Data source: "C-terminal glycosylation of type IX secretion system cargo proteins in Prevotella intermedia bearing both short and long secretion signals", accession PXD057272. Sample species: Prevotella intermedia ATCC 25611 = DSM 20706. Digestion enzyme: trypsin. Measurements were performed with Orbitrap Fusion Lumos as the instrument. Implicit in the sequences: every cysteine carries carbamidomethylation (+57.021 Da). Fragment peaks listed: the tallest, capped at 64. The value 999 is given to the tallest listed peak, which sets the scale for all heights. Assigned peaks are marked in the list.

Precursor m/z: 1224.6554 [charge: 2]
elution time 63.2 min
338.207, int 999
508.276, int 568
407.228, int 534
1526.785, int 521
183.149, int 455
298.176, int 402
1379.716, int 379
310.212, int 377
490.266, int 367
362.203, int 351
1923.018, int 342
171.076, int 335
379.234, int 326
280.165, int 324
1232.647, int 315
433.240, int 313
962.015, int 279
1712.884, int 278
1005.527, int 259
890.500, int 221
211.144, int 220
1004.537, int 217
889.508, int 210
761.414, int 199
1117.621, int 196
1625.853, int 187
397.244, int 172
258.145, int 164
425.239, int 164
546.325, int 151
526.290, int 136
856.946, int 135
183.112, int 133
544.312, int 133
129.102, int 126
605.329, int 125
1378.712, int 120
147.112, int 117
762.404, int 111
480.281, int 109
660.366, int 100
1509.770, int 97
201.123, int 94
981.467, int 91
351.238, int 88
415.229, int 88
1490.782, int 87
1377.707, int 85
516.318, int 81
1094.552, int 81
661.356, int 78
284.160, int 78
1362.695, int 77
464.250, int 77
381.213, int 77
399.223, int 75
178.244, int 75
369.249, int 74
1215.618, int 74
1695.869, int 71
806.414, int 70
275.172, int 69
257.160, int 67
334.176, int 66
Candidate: none found
Measured neutral mass: 2447.296 Da